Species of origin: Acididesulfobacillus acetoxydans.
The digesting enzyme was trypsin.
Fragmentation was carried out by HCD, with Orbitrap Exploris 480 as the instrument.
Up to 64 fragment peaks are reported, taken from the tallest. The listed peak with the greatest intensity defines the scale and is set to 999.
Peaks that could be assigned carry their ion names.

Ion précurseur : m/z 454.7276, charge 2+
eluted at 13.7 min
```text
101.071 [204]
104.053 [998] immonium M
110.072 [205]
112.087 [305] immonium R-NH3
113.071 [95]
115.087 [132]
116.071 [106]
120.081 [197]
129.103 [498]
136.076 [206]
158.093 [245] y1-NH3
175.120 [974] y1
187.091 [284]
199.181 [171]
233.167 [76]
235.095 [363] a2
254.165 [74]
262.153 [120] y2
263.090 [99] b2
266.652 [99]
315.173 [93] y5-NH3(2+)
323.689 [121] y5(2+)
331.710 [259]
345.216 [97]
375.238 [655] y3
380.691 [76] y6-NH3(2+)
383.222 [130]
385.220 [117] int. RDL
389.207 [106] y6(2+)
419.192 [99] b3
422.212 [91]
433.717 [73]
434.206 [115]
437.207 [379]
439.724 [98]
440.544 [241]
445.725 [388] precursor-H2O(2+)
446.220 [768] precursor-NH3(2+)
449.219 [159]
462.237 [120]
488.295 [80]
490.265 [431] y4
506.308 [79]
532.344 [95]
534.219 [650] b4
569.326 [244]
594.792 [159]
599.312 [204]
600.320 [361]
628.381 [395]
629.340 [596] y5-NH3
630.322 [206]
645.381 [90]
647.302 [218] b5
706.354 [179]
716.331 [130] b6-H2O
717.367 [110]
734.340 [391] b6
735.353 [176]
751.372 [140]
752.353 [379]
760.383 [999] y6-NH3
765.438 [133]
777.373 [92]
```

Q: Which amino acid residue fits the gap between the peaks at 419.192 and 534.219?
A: Gap 115.027: aspartate (D), residue mass 115.027.

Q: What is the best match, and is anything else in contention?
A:
1. MMRDLSR | near certain